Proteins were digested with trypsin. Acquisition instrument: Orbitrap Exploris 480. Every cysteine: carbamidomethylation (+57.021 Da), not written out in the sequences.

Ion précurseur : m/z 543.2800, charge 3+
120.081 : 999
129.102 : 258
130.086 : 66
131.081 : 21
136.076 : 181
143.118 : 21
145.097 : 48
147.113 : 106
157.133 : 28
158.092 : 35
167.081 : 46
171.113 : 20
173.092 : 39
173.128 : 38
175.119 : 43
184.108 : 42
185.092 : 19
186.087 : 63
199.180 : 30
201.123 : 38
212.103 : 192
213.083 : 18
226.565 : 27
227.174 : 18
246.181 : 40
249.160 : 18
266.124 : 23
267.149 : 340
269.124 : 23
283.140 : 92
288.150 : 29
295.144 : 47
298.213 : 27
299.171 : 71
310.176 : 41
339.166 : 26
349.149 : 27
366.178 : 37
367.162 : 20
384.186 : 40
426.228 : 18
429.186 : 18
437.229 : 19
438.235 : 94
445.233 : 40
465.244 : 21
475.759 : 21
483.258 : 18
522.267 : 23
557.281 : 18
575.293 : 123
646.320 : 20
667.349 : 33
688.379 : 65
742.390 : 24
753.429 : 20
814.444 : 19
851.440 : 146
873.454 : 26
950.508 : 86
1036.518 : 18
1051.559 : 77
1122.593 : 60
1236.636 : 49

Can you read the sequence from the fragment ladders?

Precursor (3+) at m/z 543.2800: neutral mass 1626.818 Da.

y series (read from the C-terminus; start 19.018, water plus a proton):
y1 147.113: +128.095 = K
y2 310.176: +163.063 = Y
y ion 438.235: +128.059 = a gap, perhaps Q, or A + G
y ion 575.293: +137.058 = H
y ion 688.379: +113.086 = L/I
y ion 851.440: +163.061 = Y
y ion 950.508: +99.068 = V
y ion 1051.559: +101.051 = T
y ion 1122.593: +71.034 = A
y ion 1236.636: +114.043 = N
Difference between MH+ and the last y ion: 391.19 = a gap, not read here

These singly charged ions give only part of the sequence: [gap 391.19]NATVYLH[gap 128.059]YK. Leu and Ile weigh the same, so both are written L.

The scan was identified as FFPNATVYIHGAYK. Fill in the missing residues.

391.19: FFP, 391.190 by calculation
128.059: GA, 128.059 by calculation
Calculated mass 1626.819 Da; observed 1626.818 Da.

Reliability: 0.99
Marked peaks: 120.081 (Imm-F), 129.102 (y(1)-H2O), 130.086 (y(1)-NH3), 136.076 (Imm-Y), 145.097 (AT-CO internal), 147.113 (y(1)), 158.092 (NA-CO internal), 173.092 (AT internal), 173.128 (TV-CO internal), 184.108 (PN-CO internal), 186.087 (NA internal), 201.123 (TV internal), 212.103 (PN internal), 266.124 (HGA internal), 267.149 (a(2)), 283.140 (PNA internal), 288.150 (y(5)++), 295.144 (b(2)), 310.176 (y(2)), 384.186 (PNAT internal), 426.228 (y(7)++), 429.186 (HGAY internal), 438.235 (y(4)), 445.233 (y(12)+++), 475.759 (y(8)++), 483.258 (PNATV internal), 575.293 (y(5)), 646.320 (PNATVY internal), 667.349 (y(12)++), 688.379 (y(6)), 851.440 (y(7)), 950.508 (y(8)), 1036.518 (b(9)-NH3), 1051.559 (y(9)), 1122.593 (y(10)), 1236.636 (y(11))